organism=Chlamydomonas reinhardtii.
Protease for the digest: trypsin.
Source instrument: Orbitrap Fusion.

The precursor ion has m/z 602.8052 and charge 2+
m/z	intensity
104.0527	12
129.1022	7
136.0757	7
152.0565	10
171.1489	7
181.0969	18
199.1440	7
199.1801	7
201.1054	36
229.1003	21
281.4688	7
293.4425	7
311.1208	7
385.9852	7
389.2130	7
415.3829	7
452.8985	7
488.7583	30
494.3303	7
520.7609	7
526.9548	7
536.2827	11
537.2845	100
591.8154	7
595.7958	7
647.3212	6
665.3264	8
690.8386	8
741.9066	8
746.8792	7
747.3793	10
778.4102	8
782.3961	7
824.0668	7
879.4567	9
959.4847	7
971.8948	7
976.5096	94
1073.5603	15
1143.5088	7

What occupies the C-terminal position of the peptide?
Lysine (K).

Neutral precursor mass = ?
A neutral mass of 1203.596 Da follows from (m/z − 1.00728) × 2.

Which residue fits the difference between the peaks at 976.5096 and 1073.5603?
The gap is 97.0507, which matches proline (P), residue mass 97.0528.

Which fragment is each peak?
y3 +NQK 389.2130
y4 +F 536.2827
y5 +E 665.3264
y6 +I 778.4102
y7 +T 879.4567
y8 +P 976.5096
y8²⁺ 488.7583
y9 +P 1073.5603
y9²⁺ 537.2845
b2 +MP 229.1003
y1-H2O 129.1022
y8-NH3 959.4847
a2 201.1054
immonium M 104.0527

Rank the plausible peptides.
1) MPPTIEFNQK (secure)

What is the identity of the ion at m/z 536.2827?
Peak m/z 536.2827 -> y4: the last 4 residues (FNQK), charge 1+.

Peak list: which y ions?
y3, y4, y5, y6, y7, y8 and y9.

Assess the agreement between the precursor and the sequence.
The error is 0.0 ppm, given a calculated m/z of 602.8052.

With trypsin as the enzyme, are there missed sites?
None.